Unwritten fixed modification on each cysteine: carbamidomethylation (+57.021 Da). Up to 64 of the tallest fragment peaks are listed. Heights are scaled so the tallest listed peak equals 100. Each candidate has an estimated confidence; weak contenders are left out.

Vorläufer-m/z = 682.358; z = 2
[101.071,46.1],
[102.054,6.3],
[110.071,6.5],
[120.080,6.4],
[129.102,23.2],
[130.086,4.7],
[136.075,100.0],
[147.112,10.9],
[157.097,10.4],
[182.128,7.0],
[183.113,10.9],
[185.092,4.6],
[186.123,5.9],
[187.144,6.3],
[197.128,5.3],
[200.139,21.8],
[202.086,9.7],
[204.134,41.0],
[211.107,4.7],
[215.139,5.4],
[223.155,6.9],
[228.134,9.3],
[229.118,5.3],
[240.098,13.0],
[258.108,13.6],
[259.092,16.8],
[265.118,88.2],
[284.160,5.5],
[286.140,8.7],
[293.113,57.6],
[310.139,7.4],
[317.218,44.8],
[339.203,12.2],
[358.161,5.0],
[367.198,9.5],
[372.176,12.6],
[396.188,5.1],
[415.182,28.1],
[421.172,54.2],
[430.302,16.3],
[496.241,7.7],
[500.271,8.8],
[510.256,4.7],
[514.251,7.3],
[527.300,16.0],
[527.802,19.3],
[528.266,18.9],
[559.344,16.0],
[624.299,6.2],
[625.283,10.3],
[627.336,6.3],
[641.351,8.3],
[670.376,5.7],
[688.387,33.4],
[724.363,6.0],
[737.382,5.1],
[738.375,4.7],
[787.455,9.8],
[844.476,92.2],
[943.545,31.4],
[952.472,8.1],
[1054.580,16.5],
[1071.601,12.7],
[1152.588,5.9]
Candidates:
1) YEQVGVEEILGK (99%)
Modified residues: none | Theoretical neutral mass: 1362.7031 Da | Bond coverage: 10 of 11 | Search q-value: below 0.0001 | Neutral mass: 1362.701 Da
Matched peaks: {"immonium Q": 101.071, "immonium E": 102.054, "y1-H2O": 129.102, "y1-NH3": 130.086, "immonium Y": 136.075, "y1": 147.112, "internal-VG": 157.097, "y2-H2O": 186.123, "internal-QV-CO": 200.139, "y2": 204.134, "internal-VE-H2O": 211.107, "internal-QV": 228.134, "internal-VE": 229.118, "internal-EQ-H2O": 240.098, "internal-EQ": 258.108, "internal-EE": 259.092, "a2": 265.118, "internal-GVE": 286.140, "b2": 293.113, "y3": 317.218, "internal-VEE": 358.161, "internal-EEI": 372.176, "internal-GVEE": 415.182, "b3": 421.172, "y4": 430.302, "y10-H2O^2": 527.300, "y10-H2O^2 M+1": 527.802, "y5": 559.344, "y6-H2O": 670.376, "y6": 688.387, "y7": 787.455, "y8": 844.476, "y9": 943.545, "y10-NH3": 1054.580, "y10": 1071.601}

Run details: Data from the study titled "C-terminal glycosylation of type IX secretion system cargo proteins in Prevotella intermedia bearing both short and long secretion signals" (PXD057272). Sample organism: Prevotella intermedia ATCC 25611 = DSM 20706. Sample details: strain: ATCC 25611; medium: brain-heart infusion and tryptic soy broth with hemin, vitamin K and cysteine; time: 24 h growth. The protease here was trypsin. The data come from Orbitrap Fusion Lumos.